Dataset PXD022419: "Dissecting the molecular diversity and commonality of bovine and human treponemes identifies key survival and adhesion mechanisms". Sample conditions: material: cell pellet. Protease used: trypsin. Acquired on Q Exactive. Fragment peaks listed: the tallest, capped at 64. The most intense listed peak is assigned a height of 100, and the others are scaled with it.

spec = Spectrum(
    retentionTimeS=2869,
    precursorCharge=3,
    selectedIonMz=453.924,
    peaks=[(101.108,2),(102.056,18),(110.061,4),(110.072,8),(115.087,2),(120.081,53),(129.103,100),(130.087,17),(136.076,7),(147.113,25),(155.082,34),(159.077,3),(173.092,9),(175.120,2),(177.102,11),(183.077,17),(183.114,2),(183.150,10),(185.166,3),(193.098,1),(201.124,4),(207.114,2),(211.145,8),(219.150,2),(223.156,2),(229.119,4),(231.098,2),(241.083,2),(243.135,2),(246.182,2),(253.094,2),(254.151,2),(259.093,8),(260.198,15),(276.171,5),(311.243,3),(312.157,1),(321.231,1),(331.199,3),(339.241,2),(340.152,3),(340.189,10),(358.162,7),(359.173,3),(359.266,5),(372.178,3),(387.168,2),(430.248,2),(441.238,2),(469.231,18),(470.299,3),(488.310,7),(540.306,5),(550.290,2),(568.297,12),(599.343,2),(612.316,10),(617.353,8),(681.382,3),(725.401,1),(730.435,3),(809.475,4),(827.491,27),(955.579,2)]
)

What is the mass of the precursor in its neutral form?
Neutral mass = 3 × (m/z − 1.00728) = 1358.750 Da.

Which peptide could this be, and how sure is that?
{"EAGFKPLEEVIK": 0.99}

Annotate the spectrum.
m/z 147.11: y1
m/z 260.20: y2
m/z 359.27: y3
m/z 488.31: y4
m/z 617.35: y5
m/z 730.44: y6
m/z 827.49: y7
m/z 955.58: y8
m/z 129.10: y1-H2O
m/z 130.09: y1-NH3
m/z 470.30: y4-H2O
m/z 599.34: y5-H2O
m/z 809.48: y7-H2O
m/z 183.08: b2-H2O
m/z 387.17: b4-H2O
m/z 612.32: b6-H2O
m/z 725.40: b7-H2O
m/z 102.06: a1
m/z 173.09: a2
m/z 183.15: int(PL-CO)
m/z 201.12: int(EV-CO)
m/z 211.15: int(PL)
m/z 229.12: int(EV)
m/z 231.10: int(EE-CO)
m/z 241.08: int(EE-H2O)
m/z 243.14: int(LE)
m/z 259.09: int(EE)
m/z 276.17: int(FK)
m/z 339.24: int(KPL)
m/z 340.15: int(EEV-H2O)
m/z 340.19: int(PLE)
m/z 358.16: int(EEV)
m/z 372.18: int(LEE)
m/z 430.25: int(GFKP)
m/z 469.23: int(PLEE)
m/z 568.30: int(PLEEV)
m/z 681.38: int(PLEEVI)
m/z 101.11: immonium K
m/z 120.08: immonium F

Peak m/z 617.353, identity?
That's y5 at m/z 617.353, in other words the last 5 residues (EEVIK), charge 1+.

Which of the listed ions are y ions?
y1, y2, y3, y4, y5, y6, y7 and y8.

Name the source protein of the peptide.
M18 family aminopeptidase (HMPREF9195_00291, A0AA87NTB6, Treponema medium), residues 52 to 63.